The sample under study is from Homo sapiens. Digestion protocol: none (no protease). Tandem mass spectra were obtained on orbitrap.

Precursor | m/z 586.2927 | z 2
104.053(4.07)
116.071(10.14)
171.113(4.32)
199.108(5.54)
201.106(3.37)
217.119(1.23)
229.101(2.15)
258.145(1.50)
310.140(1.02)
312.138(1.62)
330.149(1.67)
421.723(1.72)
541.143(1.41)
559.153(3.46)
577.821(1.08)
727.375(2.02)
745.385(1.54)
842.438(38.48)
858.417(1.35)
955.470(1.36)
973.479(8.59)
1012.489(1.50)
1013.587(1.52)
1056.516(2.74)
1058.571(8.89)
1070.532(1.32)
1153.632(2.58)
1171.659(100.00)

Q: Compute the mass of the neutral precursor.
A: Result 1170.571 Da; calc: (m/z − 1.00728) × 2.

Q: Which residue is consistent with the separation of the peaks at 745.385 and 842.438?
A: Difference 97.053, in line with proline (P) (residue mass 97.053).

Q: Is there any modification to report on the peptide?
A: No reportable modification.

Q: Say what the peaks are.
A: 116.071 = y1; 217.119 = y2; 745.385 = y7; 842.438 = y8; 421.723 = y8++; 973.479 = y9; 1070.532 = y10; 199.108 = b2; 330.149 = b3; 955.470 = b9; 1056.516 = b10; 727.375 = y7-H2O; 312.138 = b3-H2O; 171.113 = a2; 104.053 = imm M

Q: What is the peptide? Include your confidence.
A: TPMPSRPSTTP
Probability: 0.99

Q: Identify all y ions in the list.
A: y1, y2, y7, y8, y9 and y10.